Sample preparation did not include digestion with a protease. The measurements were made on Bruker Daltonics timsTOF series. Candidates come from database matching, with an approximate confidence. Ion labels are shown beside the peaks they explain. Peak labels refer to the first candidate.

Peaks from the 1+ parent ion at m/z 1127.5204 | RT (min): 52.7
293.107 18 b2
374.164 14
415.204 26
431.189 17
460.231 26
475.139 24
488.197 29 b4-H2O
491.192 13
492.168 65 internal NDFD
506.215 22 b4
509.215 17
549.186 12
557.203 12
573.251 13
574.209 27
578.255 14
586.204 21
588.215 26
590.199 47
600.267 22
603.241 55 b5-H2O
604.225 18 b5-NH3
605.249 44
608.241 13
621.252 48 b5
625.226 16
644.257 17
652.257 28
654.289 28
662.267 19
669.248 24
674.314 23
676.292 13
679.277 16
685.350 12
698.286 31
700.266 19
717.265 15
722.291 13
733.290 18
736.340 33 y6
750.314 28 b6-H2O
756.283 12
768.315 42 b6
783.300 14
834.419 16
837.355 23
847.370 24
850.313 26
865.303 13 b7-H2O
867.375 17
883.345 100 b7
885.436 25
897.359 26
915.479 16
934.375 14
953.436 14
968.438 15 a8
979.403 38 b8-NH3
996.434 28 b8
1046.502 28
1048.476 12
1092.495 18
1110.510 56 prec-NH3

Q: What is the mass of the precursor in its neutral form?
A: Evaluating 1 × (m/z − 1.00728) gives 1126.513 Da.

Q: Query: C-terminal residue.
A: Leucine or isoleucine, L/I.

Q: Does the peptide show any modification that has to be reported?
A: None.

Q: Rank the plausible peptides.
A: EYVNDFDLL, very strong

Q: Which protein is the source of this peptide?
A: Transcription factor MafB (MAFB, Q9Y5Q3), residues 19 to 27.

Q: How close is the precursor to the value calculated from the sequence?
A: Theoretical m/z 1127.5255; mass error -4.6 ppm.

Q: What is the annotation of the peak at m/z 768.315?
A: You are looking at b6 at m/z 768.315, which corresponds to the first 6 residues (EYVNDF), charge 1+.

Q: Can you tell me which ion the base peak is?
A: m/z: 883.345 | Ion: b7 | Description: the first 7 residues (EYVNDFD), charge 1+